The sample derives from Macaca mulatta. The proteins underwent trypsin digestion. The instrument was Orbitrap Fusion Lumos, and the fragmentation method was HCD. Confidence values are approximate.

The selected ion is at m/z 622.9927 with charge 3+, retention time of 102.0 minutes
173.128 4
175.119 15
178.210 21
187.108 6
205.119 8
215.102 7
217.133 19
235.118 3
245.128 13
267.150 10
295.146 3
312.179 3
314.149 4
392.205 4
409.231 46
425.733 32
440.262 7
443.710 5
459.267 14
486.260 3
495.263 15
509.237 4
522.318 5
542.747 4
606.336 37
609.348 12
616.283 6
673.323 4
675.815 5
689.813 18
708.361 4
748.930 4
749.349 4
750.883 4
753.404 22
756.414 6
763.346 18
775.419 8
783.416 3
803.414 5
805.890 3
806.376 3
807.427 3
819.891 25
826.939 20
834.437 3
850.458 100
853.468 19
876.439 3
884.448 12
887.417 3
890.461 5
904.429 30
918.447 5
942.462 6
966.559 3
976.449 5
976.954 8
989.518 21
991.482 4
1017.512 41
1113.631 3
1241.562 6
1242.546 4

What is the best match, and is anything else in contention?
VDSNFRQGIPFFGQVR
Estimated probability: 0.99
Lower-ranked matches: none found

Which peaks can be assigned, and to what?
  175.119 y1
  187.108 a2
  215.102 b2
  217.133 int(PF-CO)
  245.128 int(PF)
  425.733 y7²⁺
  443.710 b8-H2O²⁺
  459.267 y4
  606.336 y5
  753.404 y6
  783.416 y13²⁺
  826.939 y14²⁺
  850.458 y7
  884.448 y15²⁺
  904.429 b8
  989.518 a9
  1017.512 b9
Probably co-isolated: FFAREPQDSYHFLPFSLPHR, 4+, precursor 623.56. Ions: b2 295.146, y2 312.179, y3 409.231, y4 522.318, y5 609.348, y6 756.414, y7 853.468, b7 876.439, y8 966.559, b10 1241.562